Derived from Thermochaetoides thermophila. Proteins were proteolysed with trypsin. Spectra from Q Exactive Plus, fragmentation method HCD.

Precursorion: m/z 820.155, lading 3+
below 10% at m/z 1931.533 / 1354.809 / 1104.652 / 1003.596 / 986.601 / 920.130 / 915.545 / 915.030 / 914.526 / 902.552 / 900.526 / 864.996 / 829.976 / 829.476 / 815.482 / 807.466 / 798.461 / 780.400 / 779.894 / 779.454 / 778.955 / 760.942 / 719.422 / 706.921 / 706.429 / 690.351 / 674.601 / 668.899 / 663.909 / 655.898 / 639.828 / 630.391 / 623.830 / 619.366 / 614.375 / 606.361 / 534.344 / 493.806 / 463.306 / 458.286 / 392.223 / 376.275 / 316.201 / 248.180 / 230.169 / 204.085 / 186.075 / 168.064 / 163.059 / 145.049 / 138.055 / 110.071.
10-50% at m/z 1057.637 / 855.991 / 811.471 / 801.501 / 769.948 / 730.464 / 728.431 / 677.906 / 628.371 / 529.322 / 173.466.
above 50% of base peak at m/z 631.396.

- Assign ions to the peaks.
  376.275 → y(1)
463.306 → y(2)
534.344 → y(3)
631.396 → y(4)
316.201 → y(4)(2+)
730.464 → y(5)
801.501 → y(6)
902.552 → y(7)
1003.596 → y(8)
1104.652 → y(9)
458.286 → b(4)(2+)
986.601 → b(5)
493.806 → b(5)(2+)
1057.637 → b(6)
529.322 → b(6)(2+)
628.371 → b(8)(2+)
1354.809 → b(9)
677.906 → b(9)(2+)
728.431 → b(10)(2+)
778.955 → b(11)(2+)
829.476 → b(12)(2+)
864.996 → b(13)(2+)
914.526 → b(14)(2+)
614.375 → y(4)-NH3
619.366 → b(8)-H2O(2+)
668.899 → b(9)-H2O(2+)
719.422 → b(10)-H2O(2+)
769.948 → b(11)-H2O(2+)
855.991 → b(13)-H2O(2+)
230.169 → whole tag
779.454 → b(11)(2+) 13C
829.976 → b(12)(2+) 13C
915.030 → b(14)(2+) 13C

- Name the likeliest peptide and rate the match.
  [+229.1629]-EK[+229.1629]QAAAPTVTTTAVPASK[+229.1629], very strong

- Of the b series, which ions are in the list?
  b4, b5, b6, b8, b9, b10, b11, b12, b13 and b14.

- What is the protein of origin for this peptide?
  Lactose permease-like protein (CTHT_0055680, G0SC27, Chaetomium thermophilum), residues 13 to 30.